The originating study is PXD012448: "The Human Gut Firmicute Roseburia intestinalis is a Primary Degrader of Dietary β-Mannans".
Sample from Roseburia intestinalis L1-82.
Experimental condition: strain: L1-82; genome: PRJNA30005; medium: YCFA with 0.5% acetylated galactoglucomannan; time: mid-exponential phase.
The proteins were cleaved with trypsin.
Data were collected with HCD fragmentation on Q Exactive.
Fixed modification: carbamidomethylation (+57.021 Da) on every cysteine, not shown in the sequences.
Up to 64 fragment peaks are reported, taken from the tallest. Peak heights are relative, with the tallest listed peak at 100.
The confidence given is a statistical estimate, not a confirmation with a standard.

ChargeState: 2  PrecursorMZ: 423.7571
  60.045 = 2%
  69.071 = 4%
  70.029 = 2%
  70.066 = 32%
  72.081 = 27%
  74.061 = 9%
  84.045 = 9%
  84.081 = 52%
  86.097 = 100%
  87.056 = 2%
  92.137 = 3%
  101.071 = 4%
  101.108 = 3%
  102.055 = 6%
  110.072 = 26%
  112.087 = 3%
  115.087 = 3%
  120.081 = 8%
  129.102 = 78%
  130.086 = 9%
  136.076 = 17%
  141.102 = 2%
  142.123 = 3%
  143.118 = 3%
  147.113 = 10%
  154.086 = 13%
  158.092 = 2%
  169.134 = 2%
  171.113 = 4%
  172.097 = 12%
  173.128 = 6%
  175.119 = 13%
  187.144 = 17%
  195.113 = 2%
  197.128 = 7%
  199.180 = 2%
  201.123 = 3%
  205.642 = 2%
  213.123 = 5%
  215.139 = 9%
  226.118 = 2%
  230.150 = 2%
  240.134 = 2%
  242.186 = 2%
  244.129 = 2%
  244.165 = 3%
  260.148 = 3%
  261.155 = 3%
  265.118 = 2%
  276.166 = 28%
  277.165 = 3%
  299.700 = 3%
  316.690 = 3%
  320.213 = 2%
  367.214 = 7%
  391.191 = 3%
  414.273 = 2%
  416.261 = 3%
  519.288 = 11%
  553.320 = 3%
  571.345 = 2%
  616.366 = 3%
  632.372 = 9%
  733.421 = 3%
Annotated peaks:
mz,ion
86.097,imm L/I
84.081,imm K-NH3
276.166,y2
187.144,a2
175.119,y1
519.288,y4
215.139,b2
74.061,imm T
632.372,y5
367.214,y6^2
197.128,b2-H2O
391.191,y3
260.148,y4^2
112.087,imm R-NH3
733.421,y6
316.690,y5^2
101.108,imm K
571.345,b5
158.092,y1-NH3
Candidate: ITIKDTR (confident, 99%)
Mods: none
Molecular formula: C36H67N11O12
Calculated monoisotopic mass: 845.4971 Da
Matched intensity: 46%
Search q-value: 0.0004
Taxon: Roseburia intestinalis
Precursor neutral mass: 845.500 Da